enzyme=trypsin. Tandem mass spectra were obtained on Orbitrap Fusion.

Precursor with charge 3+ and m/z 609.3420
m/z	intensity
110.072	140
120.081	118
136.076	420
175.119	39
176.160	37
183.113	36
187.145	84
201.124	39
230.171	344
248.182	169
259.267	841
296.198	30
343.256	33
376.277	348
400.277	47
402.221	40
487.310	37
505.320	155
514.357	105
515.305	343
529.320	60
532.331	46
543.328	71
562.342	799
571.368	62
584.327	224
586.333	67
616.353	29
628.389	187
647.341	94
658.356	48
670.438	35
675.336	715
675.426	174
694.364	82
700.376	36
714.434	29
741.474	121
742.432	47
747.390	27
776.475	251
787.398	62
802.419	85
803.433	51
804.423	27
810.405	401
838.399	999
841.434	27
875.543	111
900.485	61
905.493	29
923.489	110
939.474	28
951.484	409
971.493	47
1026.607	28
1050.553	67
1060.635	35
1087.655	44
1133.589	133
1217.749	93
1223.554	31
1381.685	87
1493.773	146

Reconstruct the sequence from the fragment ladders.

Precursor record: m/z 609.3420 | charge 3+ | neutral mass 1825.004 Da.

y-ion ladder, read starting at the C-terminus, from H2O plus a proton (19.018):
y1 376.277: +357.259 = K(+229.16)
y2 505.320: +129.043 = E
y3 562.342: +57.022 = G
y4 675.426: +113.084 = L/I
y5 776.475: +101.049 = T
y6 875.543: +99.068 = V
Beyond the last y ion, up to the whole peptide (MH+): 950.47 = an unassigned stretch

b series, N-terminal residue first, counted from a proton (1.007):
b2 400.277: +399.270 = tentatively A + V, or G + L/I, after taking off the terminal +229.16, order unknown
b3 515.305: +115.028 = D
b4 675.336: +160.031 = C(+57.02)
b5 838.399: +163.063 = Y
b6 951.484: +113.085 = L/I
b7 1050.553: +99.069 = V

What the steps support is <gap 399.270>DC(cam)YLVTLGEK(tmt); they leave the rest open. Leu and Ile weigh the same, so both are written L.

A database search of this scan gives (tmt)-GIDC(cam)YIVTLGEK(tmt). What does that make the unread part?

399.270 = (tmt)-GI (calculated 399.268)
The whole peptide comes to 1825.006 Da, against 1825.004 measured.

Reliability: 99%
Annotation: 838.399 -> b5, 562.342 -> y3, 675.336 -> b4, 136.076 -> Imm-Y, 951.484 -> b6, 810.405 -> a5, 376.277 -> y1, 230.171 -> cleaved tag, 515.305 -> b3, 776.475 -> y5, 675.426 -> y4, 505.320 -> y2, 1133.589 -> b8-H2O, 875.543 -> y6, 923.489 -> a6, 647.341 -> a4, 1050.553 -> b7, 400.277 -> b2, 201.124 -> int VT, 487.310 -> a3, 183.113 -> int VT-H2O